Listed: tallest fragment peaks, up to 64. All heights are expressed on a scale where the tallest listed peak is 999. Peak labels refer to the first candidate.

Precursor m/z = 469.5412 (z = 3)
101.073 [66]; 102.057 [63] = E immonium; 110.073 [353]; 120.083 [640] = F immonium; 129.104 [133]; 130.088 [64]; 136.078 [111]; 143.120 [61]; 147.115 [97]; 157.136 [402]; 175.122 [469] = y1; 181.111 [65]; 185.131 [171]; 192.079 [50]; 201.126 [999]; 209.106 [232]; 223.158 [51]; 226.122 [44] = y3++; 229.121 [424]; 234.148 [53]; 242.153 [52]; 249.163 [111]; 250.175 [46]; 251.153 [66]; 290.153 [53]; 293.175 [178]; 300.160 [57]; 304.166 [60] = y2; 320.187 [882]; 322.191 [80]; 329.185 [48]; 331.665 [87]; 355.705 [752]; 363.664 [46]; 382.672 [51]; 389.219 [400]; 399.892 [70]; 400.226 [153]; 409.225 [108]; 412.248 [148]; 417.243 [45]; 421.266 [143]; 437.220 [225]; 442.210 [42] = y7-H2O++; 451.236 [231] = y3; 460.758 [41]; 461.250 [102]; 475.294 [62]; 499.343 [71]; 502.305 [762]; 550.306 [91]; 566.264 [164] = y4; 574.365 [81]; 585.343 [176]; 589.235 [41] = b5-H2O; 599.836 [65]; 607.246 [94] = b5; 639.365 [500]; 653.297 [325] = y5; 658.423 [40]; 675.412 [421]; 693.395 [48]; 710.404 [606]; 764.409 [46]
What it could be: {"M[Oxidation]DKDTFSDFER": 0.99}
Molecular formula: C59H87N15O23S | Precursor mass error: +14.0 ppm | Backbone bonds with an ion: 6 of 10 | Measured neutral mass: 1405.602 Da | Order not fixed by the main ion series: M1-T5
Another precursor seems to contribute: DIAHIVDR, 2+, precursor 469.76. Ions: 229.121 is b2, 300.160 is b3, 389.219 is y3, 437.220 is b4, 502.305 is y4, 550.306 is b5, 639.365 is y5, 710.404 is y6

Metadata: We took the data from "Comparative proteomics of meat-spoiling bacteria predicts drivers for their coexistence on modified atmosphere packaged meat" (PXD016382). Sample conditions: material: bacterial cells; medium: meat simulation medium; time: exponential growth phase. Digestion was done with trypsin. Instrument = Q Exactive HF-X; fragmentation = HCD.